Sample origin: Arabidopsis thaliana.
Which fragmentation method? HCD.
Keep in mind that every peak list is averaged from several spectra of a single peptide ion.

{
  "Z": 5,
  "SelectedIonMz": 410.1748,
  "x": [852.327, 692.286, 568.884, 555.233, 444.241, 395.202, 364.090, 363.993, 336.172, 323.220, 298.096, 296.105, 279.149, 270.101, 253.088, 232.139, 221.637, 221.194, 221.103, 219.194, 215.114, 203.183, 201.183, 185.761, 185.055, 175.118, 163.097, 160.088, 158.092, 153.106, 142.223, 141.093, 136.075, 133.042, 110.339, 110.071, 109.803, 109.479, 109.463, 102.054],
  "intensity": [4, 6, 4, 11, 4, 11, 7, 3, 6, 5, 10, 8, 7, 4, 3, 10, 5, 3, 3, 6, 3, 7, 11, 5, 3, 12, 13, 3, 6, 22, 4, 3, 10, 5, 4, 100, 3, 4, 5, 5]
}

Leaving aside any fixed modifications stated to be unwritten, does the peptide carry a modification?
Yes, modified as follows: an iTRAQ 8-plex tag on the N-terminus, carbamidomethylation on C8 and carbamidomethylation on C10.

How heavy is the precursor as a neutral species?
The calculation (m/z − 1.00728) × 5 returns 2045.838 Da.

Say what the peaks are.
175.118 y1 | 232.139 y2 | 395.202 y3 | 555.233 y4 | 692.286 y5 | 852.327 y6 | 221.637 b1++ | 279.149 b2++ | 336.172 b3++ | 158.092 y1-NH3 | 215.114 y2-NH3 | 270.101 internal-HC(+57.02)-CO | 298.096 internal-HC(+57.02) | 102.054 E immonium | 110.071 H immonium | 133.042 C(cam) immonium | 136.075 Y immonium

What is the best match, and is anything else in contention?
(+304.21)-HDNEEEHC(+57.02)HC(+57.02)YGR [99%]

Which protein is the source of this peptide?
Defensin-like protein 205 (At3g05730, Q9M9M3), residues 74 to 86.